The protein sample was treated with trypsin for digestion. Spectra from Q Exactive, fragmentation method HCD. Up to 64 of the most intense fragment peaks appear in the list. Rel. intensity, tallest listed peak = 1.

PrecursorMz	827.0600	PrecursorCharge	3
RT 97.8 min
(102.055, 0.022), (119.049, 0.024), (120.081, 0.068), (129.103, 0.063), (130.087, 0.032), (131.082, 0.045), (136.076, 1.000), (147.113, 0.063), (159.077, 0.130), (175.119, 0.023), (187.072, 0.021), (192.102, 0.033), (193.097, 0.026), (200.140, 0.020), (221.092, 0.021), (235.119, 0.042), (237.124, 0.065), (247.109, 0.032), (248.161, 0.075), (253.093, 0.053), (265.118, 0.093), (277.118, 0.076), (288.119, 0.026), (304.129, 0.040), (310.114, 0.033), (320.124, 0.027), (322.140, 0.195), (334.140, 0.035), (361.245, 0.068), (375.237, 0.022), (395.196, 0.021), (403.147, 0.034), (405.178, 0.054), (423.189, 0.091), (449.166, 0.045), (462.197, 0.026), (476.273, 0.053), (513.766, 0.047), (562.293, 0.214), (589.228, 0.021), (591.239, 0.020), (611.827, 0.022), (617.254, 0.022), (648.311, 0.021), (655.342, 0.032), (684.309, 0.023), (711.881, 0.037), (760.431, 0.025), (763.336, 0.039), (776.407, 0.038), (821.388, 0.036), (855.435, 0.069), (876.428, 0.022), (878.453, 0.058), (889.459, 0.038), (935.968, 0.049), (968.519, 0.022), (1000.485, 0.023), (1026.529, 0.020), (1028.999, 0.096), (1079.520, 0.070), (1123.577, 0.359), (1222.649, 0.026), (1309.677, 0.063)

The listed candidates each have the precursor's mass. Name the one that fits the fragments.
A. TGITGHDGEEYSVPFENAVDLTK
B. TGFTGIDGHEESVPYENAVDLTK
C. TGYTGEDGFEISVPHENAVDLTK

Final answer: C, TGYTGEDGFEISVPHENAVDLTK.

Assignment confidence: high, 99%
Marked peaks: imm(Y) = 136.076, y10+ = 1123.577, y10++ = 562.293, b3+ = 322.140, b2+ = 159.077, y19++ = 1028.999, int YT = 265.118, b4+ = 423.189, int FE = 277.118, y2+ = 248.161, y20++ = 1079.520, y3+ = 361.245, imm(F) = 120.081, int YT-CO = 237.124, y12+ = 1309.677, y1+ = 147.113, y1-H2O+ = 129.103, y16++ = 878.453, b4-H2O+ = 405.178, y4+ = 476.273, y17++ = 935.968, y9++ = 513.766, int EDGF = 449.166, a2+ = 131.082, int PH = 235.119, b3-H2O+ = 304.129, y14++ = 776.407, y8+ = 889.459, y13++ = 711.881, precursor-NH3+++ = 821.388, int GFE = 334.140, int TGED = 403.147, y1-NH3+ = 130.087, int YT-H2O = 247.109, y12++ = 655.342, int DGF = 320.124, int TGE = 288.119, int GY-CO = 193.097, b5-H2O+ = 462.197, y11+ = 1222.649, y18++ = 1000.485, y11++ = 611.827, imm(E) = 102.055, int PHENAV = 648.311, int GE = 187.072, a4+ = 395.196, int GY = 221.092, y9+ = 1026.529, b6-H2O+ = 591.239